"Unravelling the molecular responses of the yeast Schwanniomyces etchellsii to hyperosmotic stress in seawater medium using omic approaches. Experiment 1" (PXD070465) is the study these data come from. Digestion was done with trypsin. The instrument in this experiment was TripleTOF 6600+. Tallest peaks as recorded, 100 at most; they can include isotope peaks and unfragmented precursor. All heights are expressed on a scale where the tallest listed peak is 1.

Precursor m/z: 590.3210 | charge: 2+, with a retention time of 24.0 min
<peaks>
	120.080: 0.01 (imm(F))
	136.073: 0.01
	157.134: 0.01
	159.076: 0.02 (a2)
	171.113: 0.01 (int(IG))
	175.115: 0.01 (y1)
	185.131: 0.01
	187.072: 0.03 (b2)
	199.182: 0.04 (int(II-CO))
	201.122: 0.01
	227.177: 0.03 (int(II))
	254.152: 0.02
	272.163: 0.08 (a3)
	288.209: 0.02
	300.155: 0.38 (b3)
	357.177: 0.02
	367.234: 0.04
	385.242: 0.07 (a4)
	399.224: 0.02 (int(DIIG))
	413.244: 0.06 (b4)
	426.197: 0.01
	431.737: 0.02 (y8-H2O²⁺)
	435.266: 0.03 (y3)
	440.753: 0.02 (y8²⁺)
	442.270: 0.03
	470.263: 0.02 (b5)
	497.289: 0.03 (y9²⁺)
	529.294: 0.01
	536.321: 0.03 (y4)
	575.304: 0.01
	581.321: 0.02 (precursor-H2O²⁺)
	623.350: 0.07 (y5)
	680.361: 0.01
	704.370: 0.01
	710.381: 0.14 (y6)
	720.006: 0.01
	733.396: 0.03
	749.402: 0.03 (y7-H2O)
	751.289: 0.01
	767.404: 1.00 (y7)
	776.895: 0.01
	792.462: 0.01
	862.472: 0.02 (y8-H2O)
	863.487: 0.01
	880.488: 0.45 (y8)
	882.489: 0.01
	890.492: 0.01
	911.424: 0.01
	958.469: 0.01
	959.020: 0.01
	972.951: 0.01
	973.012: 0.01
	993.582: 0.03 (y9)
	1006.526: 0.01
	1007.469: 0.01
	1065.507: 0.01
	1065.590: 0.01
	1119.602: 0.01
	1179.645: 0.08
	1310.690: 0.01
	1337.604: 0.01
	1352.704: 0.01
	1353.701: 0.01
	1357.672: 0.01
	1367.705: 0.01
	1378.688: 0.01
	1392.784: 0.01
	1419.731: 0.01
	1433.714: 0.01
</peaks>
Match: ADIIGSSTFLR
Confidence in the match: high
Other contenders: nothing close
Molecular formula: C52H86N14O17
Theoretical neutral mass: 1178.6295 Da
Measured neutral mass: 1178.627 Da
Order not shown by the fragments: A1-D2, F9-L10